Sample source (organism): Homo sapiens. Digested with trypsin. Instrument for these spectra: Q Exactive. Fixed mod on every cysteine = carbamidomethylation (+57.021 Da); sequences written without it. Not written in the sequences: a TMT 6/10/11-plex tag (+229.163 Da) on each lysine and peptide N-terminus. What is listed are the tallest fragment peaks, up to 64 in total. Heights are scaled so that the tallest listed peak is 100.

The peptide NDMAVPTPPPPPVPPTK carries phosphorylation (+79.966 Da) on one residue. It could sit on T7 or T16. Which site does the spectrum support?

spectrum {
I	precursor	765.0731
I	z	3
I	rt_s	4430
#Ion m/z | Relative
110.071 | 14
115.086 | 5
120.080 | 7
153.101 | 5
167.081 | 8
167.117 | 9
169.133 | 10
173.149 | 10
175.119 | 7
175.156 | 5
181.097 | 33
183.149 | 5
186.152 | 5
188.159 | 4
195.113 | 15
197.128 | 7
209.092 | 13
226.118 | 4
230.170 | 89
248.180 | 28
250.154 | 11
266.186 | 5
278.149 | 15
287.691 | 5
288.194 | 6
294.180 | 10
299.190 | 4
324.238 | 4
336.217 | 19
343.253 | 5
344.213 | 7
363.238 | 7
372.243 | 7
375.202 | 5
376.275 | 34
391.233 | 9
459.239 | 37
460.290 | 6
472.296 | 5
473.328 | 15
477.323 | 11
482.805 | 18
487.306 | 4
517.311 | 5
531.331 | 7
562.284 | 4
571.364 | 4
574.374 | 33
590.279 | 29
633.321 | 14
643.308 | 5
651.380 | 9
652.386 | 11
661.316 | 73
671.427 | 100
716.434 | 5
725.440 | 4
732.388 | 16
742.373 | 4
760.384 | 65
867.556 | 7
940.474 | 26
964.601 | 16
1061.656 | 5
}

So it is T7: NDMAVPT(ph)PPPPPVPPTK. The ion evidence from y4++ at 336.217, y3+ at 574.374 and y4+ at 671.427 matches a modified T7 and not a modification on T16.

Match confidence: 99%
Ions assigned: 167.117 [int(PP-CO)], 169.133 [int(VP-CO)], 195.113 [int(PP)], 197.128 [int(VP)], 230.170 [intact tag], 287.691 [y3++], 294.180 [int(PPV)], 336.217 [y4++], 344.213 [b1+], 376.275 [y1+], 391.233 [int(PPPV)], 459.239 [b2+], 477.323 [y2+], 482.805 [y7++], 531.331 [y8++], 562.284 [a3+], 574.374 [y3+], 590.279 [b3+], 633.321 [a4+], 643.308 [b4-H2O+], 661.316 [b4+], 671.427 [y4+], 732.388 [a5+], 742.373 [b5-H2O+], 760.384 [b5+], 867.556 [y6+], 940.474 [b7-H3PO4+], 964.601 [y7+], 1061.656 [y8+]